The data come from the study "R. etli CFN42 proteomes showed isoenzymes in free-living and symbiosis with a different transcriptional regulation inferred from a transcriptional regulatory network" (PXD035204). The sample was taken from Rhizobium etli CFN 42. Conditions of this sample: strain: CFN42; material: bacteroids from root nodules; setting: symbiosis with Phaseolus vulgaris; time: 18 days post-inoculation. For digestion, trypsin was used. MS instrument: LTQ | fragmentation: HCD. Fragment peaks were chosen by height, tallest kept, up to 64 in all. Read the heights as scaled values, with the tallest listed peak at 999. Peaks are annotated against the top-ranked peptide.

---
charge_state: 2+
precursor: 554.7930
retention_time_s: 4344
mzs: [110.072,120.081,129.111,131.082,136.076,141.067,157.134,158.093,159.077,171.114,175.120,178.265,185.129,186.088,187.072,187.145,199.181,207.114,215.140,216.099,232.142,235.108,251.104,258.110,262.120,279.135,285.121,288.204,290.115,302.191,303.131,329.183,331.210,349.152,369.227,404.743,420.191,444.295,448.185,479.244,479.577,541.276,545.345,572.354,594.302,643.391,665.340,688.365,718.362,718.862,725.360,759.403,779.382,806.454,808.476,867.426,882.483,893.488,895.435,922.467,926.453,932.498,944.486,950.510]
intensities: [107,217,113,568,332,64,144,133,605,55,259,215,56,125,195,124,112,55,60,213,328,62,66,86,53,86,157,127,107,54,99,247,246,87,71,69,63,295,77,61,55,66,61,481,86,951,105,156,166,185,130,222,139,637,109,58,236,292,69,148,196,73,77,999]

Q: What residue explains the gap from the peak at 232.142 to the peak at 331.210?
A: The step is 99.068; valine (V) has residue mass 99.068 and matches it.

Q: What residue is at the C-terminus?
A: It is arginine (R).

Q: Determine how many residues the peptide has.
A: Number of residues: 11.

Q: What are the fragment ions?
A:
y1 +R	175.120
y2 +G	232.142
y3 +V	331.210
y4 +L	444.295
y5 +Q	572.354
y6 +A	643.391
y7 +Y	806.454
y8 +S	893.488
y9 +G	950.510
b2 +SA	159.077
b3 +G	216.099
b4 +S	303.131
y1-NH3	158.093
y9-H2O	932.498
b2-H2O	141.067
b4-H2O	285.121
b5-H2O	448.185
a2	131.082
int. YA-CO	207.114
int. YA	235.108
int. SY	251.104
imm Y	136.076

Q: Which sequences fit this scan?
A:
#1 SAGSYAQLVGR (confidence 0.99)